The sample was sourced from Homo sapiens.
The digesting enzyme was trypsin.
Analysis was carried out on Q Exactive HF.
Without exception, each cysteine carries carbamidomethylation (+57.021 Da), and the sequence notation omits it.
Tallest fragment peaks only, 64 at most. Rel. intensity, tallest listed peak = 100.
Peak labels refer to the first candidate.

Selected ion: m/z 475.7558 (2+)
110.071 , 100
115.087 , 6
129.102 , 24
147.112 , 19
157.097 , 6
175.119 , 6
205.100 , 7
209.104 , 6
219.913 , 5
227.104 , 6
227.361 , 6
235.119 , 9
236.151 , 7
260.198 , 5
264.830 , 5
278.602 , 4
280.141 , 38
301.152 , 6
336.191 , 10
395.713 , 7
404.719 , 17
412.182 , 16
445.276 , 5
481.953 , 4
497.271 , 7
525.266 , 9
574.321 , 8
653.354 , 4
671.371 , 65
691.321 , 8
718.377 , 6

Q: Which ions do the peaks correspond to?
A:
147.112 → y(1)
260.198 → y(2)
445.276 → y(4)
574.321 → y(5)
671.371 → y(6)
336.191 → y(6)++
404.719 → y(7)++
280.141 → b(3)
691.321 → b(7)
129.102 → y(1)-H2O
653.354 → y(6)-H2O
395.713 → y(7)-H2O++
115.087 → a(2)
209.104 → AH internal
227.104 → PE internal
235.119 → HP internal
412.182 → PEGQ internal
525.266 → PEGQL internal
110.071 → imm. H

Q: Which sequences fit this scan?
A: AAHPEGQLK
Probability correct: 0.99